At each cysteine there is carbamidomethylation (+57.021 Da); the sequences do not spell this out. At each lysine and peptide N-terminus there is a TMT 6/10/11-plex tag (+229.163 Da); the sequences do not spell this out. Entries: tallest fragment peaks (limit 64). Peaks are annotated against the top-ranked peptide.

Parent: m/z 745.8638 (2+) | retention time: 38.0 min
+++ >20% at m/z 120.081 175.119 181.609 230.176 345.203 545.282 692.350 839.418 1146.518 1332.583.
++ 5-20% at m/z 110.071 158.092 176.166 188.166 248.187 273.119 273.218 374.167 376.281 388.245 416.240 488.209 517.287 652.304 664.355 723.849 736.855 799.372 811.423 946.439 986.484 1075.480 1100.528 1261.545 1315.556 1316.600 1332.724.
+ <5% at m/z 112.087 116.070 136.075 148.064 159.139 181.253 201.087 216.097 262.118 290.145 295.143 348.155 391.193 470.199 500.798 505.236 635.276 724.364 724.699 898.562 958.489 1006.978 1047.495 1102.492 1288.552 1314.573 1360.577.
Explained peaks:
mz,ion
175.119,y1+
290.145,y2+
391.193,y3+
505.236,y4+
652.304,y5+
799.372,y6+
946.439,y7+
1075.480,y8+
1146.518,y9+
416.240,b2+
545.282,b3+
692.350,b4+
839.418,b5+
986.484,b6+
1100.528,b7+
1316.600,b9+
158.092,y1-NH3+
273.119,y2-NH3+
374.167,y3-NH3+
488.209,y4-NH3+
635.276,y5-NH3+
517.287,a3+
811.423,a5+
958.489,a6+
736.855,precursor-H2O++
201.087,int. AE
216.097,int. NT
262.118,int. FN
295.143,int. FF
348.155,int. AEF
112.087,immonium R-NH3
120.081,immonium F
Interpretation: DAEFFFNTDR, 99%
Formula: C65[13C]4H96N15[15N]O21
Share of listed intensity explained: 56%
Bonds covered: 9 of 9
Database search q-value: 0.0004
From protein: Glycine--tRNA ligase beta subunit (glyS, P67031)
Protein's organism: Escherichia coli
Precursor neutral mass: 1489.713 Da

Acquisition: Sample species: Escherichia coli. The protein sample was treated with trypsin for digestion. Tandem mass spectra were obtained on Orbitrap Fusion by means of HCD fragmentation.